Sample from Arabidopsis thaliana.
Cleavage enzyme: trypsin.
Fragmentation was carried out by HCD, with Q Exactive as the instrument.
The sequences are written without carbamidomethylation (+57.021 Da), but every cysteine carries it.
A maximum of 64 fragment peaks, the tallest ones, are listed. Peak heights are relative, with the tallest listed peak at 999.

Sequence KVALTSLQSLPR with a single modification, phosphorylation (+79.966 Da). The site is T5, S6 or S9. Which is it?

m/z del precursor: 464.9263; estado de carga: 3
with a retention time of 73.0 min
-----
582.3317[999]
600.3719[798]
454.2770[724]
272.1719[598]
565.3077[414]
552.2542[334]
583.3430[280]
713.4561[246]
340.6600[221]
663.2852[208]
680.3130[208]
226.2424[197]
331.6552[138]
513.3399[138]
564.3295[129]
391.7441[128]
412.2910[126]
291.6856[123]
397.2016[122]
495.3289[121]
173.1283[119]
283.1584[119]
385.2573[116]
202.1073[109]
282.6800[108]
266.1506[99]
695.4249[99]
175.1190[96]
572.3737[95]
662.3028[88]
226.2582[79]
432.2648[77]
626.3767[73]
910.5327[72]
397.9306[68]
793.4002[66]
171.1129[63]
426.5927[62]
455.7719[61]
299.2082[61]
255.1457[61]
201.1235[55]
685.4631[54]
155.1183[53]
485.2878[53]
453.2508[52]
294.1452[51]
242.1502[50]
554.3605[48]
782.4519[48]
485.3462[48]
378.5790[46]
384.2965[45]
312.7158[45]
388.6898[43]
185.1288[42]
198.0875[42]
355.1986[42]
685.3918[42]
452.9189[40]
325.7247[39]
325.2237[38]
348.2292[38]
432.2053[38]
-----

y4 at 552.2542, b6 at 600.3719 and b7 at 713.4561 can be matched with the modification on S9, but not with it on S6. S9 accounts for y4 at 552.2542, b6 at 600.3719 and b7 at 713.4561, which T5 cannot do. The modification resides on S9; written in full, KVALTSLQS[+79.9663]LPR.

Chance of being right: 99%
Fragment matches: 175.1190 is y1 +R, 272.1719 is y2 +P, 385.2573 is y3 +L, 552.2542 is y4 +S[+79.9663], 680.3130 is y5 +Q, 340.6600 is y5^2, 793.4002 is y6 +L, 397.2016 is y6^2, 299.2082 is b3 +KVA, 412.2910 is b4 +L, 513.3399 is b5 +T, 600.3719 is b6 +S, 713.4561 is b7 +L, 255.1457 is y2-NH3, 454.2770 is y4-H3PO4, 582.3317 is y5-H3PO4, 662.3028 is y5-H2O, 663.2852 is y5-NH3, 331.6552 is y5-H2O^2, 695.4249 is y6-H3PO4, 388.6898 is y6-NH3^2, 782.4519 is y7-H3PO4, 432.2053 is y7-NH3^2, 495.3289 is b5-H2O, 583.3430 is b6-NH3, 291.6856 is b6-H2O^2, 348.2292 is b7-H2O^2, 910.5327 is b9-H3PO4, 455.7719 is b9-H3PO4^2, 384.2965 is a4, 485.3462 is a5, 572.3737 is a6, 685.4631 is a7, 432.2648 is precursor-H3PO4^3, 171.1129 is internal VA, 173.1283 is internal SL-CO, 185.1288 is internal AL, 201.1235 is internal SL, 242.1502 is internal LQ